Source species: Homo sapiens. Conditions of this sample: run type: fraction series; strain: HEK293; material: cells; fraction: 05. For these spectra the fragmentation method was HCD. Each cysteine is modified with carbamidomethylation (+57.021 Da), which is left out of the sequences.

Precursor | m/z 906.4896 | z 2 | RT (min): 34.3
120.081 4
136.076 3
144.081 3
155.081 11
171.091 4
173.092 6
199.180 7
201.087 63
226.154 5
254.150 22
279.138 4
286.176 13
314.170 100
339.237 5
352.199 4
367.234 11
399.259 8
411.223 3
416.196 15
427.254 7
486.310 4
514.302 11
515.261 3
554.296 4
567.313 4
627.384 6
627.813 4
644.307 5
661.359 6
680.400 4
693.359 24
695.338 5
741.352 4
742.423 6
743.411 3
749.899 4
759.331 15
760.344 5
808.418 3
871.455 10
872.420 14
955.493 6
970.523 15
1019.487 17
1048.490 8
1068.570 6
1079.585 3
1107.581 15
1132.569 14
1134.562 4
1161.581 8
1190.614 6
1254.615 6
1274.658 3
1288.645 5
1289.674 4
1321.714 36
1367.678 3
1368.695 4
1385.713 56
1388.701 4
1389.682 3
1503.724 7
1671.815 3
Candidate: AEIIPGVLFIDEVHM[Oxidation]L (prob. 99%)
PTMs: oxidation on M15; Formula: C84H134N18O24S; Theoretical neutral mass: 1810.9539 Da; Explained intensity: 75%; Bonds covered: 12 of 15; Observed mass: 1810.965 Da
Peak identities:
120.081 4 imm F
136.076 3 unassigned
144.081 3 unassigned
155.081 11 internal PG
171.091 4 unassigned
173.092 6 a2+
199.180 7 unassigned
201.087 63 b2+
226.154 5 unassigned
254.150 22 internal PGV
279.138 4 y2+
286.176 13 a3+
314.170 100 b3+
339.237 5 unassigned
352.199 4 y3-CH4SO+
367.234 11 internal IPGV
399.259 8 a4+
411.223 3 unassigned
416.196 15 y3+
427.254 7 b4+
486.310 4 unassigned
514.302 11 internal PGVLF
515.261 3 y4+
554.296 4 unassigned
567.313 4 unassigned
627.384 6 internal PGVLFI
627.813 4 unassigned
644.307 5 y5+
661.359 6 y12-CH4SO++
680.400 4 b7+
693.359 24 y12++
695.338 5 y6-CH4SO+
741.352 4 unassigned
742.423 6 unassigned
743.411 3 unassigned
749.899 4 y13++
759.331 15 y6+
760.344 5 unassigned
808.418 3 y7-CH4SO+
871.455 10 unassigned
872.420 14 y7+
955.493 6 y8-CH4SO+
970.523 15 unassigned
1019.487 17 y8+
1048.490 8 unassigned
1068.570 6 y9-CH4SO+
1079.585 3 unassigned
1107.581 15 unassigned
1132.569 14 y9+
1134.562 4 unassigned
1161.581 8 unassigned
1190.614 6 unassigned
1254.615 6 unassigned
1274.658 3 unassigned
1288.645 5 y11+
1289.674 4 unassigned
1321.714 36 y12-CH4SO+
1367.678 3 unassigned
1368.695 4 unassigned
1385.713 56 y12+
1388.701 4 unassigned
1389.682 3 unassigned
1503.724 7 unassigned
1671.815 3 unassigned